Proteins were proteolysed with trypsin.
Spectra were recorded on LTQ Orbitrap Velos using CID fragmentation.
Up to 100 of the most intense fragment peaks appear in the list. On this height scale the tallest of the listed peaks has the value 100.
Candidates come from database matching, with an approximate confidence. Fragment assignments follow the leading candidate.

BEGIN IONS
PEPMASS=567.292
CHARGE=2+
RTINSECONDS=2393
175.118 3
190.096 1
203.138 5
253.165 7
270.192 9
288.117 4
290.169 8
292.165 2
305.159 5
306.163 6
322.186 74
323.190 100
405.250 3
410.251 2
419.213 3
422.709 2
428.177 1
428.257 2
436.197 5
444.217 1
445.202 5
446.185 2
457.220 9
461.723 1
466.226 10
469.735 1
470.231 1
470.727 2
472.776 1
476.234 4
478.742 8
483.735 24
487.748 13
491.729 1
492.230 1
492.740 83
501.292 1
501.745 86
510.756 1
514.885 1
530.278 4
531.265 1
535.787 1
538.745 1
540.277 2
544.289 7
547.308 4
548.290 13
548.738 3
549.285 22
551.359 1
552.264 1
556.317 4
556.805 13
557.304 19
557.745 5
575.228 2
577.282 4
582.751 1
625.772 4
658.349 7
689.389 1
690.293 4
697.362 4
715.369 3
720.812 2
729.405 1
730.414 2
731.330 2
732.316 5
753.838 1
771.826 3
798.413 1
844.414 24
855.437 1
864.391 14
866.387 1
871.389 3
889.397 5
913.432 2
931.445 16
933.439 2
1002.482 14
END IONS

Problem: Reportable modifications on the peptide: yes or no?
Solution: No, none.

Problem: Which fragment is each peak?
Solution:
501.75 b10++
492.74 b10-H2O++
844.41 b8
557.30 b5
931.45 b9
864.39 y9
1002.48 b10
466.23 b9++
457.22 b9-H2O++
270.19 b2
290.17 y3
658.35 b6
253.17 b2-NH3
203.14 y2
476.23 y5
577.28 y6
697.36 b7-H2O
288.12 int(TGE)
715.37 b7
419.21 y4
410.25 b4-H2O
913.43 b9-H2O
422.71 b8++
540.28 b5-NH3
428.26 b4
444.22 int(RTGE)

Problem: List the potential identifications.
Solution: IRTGETGESAL (almost certain, 99%)